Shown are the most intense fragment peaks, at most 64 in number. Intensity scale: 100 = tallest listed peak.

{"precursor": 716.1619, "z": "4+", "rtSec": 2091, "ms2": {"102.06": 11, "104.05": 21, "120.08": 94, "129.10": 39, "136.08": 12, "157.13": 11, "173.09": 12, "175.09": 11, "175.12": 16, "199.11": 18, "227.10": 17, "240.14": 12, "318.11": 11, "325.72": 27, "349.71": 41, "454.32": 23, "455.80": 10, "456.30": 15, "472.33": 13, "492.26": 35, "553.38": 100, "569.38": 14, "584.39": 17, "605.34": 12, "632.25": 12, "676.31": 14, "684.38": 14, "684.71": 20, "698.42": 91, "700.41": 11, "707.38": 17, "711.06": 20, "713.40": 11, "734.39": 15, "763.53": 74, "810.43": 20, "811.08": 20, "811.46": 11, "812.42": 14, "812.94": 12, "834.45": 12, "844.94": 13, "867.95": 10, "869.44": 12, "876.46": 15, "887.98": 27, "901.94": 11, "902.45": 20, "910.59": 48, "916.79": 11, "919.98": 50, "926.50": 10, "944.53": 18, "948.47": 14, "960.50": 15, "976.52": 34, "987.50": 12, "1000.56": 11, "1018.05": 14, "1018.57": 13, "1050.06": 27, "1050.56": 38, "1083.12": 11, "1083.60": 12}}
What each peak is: Imm-E 102.06; Imm-M 104.05; Imm-F 120.08; y1 175.12; internal PE-CO 199.11; internal PE 227.10; b6^2 325.72; y6^2 349.71; b4 454.32; b8^2 455.80; y4 472.33; b5 553.38; b18^3 684.38; b18^3 M+1 684.71; y6 698.42; y12^2 734.39; b7 763.53; y14^2 812.42; y15-NH3^2 867.95; y15^2 876.46; y16-CH4SO^2 887.98; b8 910.59; y16^2 919.98; y17-CH4SO^2 944.53; y17^2 976.52; y18-CH4SO^2 1018.05; y18^2 1050.06; y18^2 M+1 1050.56
Sequence: RVVVVPLFLSQGVHM(ox)KEDIPEILAR - secure, 99%
Mods: oxidation on M15 | Molecular formula: C130H217N35O35S | Theoretical neutral mass: 2860.5997 Da | Intensity explained: 63% | Bond coverage: 13 of 24 | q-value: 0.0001 | From protein: CbiX protein (SAMN02745219_00948, A0A1M6DKB4) | Protein positions: 63-87 | Observed mass: 2860.618 Da

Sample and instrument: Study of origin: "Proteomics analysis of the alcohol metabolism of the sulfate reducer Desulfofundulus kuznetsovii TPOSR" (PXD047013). The sample was prepared from Desulfofundulus sp. TPOSR. Sample details: strain: TPOSR (DSM 110707); genome: GCF_011393055.1; material: cells; treatment: lactate (20 mM) as electron donor; time: mid-exponential phase. The proteins underwent trypsin digestion. The mass spectrometer used was Orbitrap Exploris 480, with HCD as the fragmentation method.